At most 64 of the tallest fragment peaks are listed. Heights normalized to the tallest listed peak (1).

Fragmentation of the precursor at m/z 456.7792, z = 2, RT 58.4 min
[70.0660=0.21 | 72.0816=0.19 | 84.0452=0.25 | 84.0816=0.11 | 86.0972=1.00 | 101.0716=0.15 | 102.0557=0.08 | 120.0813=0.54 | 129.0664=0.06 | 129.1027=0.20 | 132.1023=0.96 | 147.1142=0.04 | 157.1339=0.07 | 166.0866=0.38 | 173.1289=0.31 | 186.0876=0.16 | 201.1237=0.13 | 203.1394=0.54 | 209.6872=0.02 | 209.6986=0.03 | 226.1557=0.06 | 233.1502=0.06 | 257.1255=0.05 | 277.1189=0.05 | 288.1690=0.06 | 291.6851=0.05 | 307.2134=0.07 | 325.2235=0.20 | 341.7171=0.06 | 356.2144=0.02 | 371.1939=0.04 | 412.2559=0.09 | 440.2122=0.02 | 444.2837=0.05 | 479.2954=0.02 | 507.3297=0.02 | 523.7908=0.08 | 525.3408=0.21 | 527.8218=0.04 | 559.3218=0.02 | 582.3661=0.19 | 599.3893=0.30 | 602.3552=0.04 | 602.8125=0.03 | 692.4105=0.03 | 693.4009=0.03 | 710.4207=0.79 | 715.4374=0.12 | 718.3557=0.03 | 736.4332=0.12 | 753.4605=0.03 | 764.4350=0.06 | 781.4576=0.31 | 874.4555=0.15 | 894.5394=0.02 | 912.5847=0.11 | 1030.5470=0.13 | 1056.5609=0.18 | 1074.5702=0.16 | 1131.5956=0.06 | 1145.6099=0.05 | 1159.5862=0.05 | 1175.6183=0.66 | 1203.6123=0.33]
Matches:
#1 KPVSLGQAL - 0.99
PTMs: none
Monoisotopic mass: 911.5440 Da
Bonds covered: 7 of 8
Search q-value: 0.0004
Species: Homo sapiens
Residues the ladder does not order: K1-P2
Annotated peaks:
70.07  immonium P
72.08  immonium V
84.05  immonium Q-17
84.08  immonium K-17
86.10  immonium L/I
101.07  immonium Q
132.10  y1
173.13  internal SL-28
186.09  internal GQ
201.12  internal SL
203.14  y2
226.16  b2
257.13  internal GQA
291.69  b6^2
307.21  b3-18
325.22  b3
371.19  y4-17
412.26  b4
507.33  b5-18
525.34  b5
582.37  b6
692.41  b7-18
693.40  b7-17
710.42  b7
753.46  a8
764.44  b8-17
781.46  b8

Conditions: The analysed material came from Homo sapiens. Sample details: material: lung tumor tissue; clinical group: non-small cell lung carcinoma; extract: MHC class I immunoprecipitation (W6/32), eluted peptides. Sample preparation did not include digestion with a protease. Recorded on orbitrap.